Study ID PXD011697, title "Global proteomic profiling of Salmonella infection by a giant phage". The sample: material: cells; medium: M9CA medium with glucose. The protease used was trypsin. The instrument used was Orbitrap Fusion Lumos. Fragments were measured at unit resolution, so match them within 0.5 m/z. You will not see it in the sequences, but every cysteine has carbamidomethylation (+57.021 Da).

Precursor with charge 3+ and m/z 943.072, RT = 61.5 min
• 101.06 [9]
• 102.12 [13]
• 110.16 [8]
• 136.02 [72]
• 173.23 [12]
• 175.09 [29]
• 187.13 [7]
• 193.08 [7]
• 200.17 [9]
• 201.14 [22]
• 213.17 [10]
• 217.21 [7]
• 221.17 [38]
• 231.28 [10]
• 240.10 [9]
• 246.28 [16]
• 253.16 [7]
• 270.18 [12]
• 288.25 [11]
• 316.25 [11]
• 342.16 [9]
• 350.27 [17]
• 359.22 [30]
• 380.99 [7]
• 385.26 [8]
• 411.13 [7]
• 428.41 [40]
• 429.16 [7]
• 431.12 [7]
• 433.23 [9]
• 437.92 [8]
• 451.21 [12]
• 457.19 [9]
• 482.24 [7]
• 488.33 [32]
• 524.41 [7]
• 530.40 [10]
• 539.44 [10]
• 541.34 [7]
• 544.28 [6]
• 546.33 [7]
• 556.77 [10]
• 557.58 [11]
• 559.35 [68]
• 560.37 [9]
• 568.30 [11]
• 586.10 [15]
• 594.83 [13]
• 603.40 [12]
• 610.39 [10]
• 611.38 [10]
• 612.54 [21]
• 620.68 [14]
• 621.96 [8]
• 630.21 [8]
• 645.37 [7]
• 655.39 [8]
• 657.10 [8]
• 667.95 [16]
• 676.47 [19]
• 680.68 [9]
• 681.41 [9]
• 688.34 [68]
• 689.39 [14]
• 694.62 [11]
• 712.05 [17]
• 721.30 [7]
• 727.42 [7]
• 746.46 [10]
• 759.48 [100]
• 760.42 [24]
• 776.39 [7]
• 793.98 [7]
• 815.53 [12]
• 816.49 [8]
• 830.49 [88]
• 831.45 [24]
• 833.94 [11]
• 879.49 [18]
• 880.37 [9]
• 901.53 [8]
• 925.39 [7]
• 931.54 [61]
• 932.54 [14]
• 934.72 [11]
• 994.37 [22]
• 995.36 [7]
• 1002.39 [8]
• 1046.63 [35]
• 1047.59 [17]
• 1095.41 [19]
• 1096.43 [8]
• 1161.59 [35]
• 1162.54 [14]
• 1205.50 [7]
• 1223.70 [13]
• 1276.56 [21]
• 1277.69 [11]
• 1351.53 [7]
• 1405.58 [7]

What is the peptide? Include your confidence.
YGETYQHDTQQAEDDDTAAEAELAR
Match probability: 0.99

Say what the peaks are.
759.48 is y7 | 830.49 is y8 | 136.02 is Y immonium | 559.35 is y5 | 688.34 is y6 | 931.54 is y9 | 221.17 is b2 | 1161.59 is y11 | 1046.63 is y10 | 488.33 is y4 | 359.22 is y3 | 175.09 is y1 | 831.45 is y8 iso1 | 760.42 is y7 iso1 | 994.37 is b8 | 1276.56 is y12 | 612.54 is b10(2+) | 676.47 is b11(2+) | 1095.41 is b9 | 879.49 is b7 | 350.27 is b3 | 1047.59 is y10 iso1 | 712.05 is b12(2+) | 246.28 is y2 | 689.39 is y6 iso1 | 932.54 is y9 iso1 | 1162.54 is y11 iso1 | 1223.70 is b10 | 451.21 is b4 | 1277.69 is y12 iso1 | 833.94 is b14(2+) | 433.23 is b4-18 | 560.37 is y5 iso1 | 342.16 is y3-17 | 880.37 is b7 iso1 | 110.16 is H immonium | 1096.43 is b9 iso1 | 541.34 is y5-18 | 1351.53 is b11 | 793.98 is y15-18(2+) | 1205.50 is b10-18 | 995.36 is b8 iso1 | 776.39 is b13(2+) | 193.08 is a2

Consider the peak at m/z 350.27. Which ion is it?
Peak at m/z 350.27, assigned b3: the first 3 residues (YGE), charge 1+.

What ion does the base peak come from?
m/z 759.48 represents y7, namely the last 7 residues (AEAELAR), charge 1+.

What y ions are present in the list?
y1, y2, y3, y4, y5, y6, y7, y8, y9, y10, y11 and y12.

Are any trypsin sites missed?
None.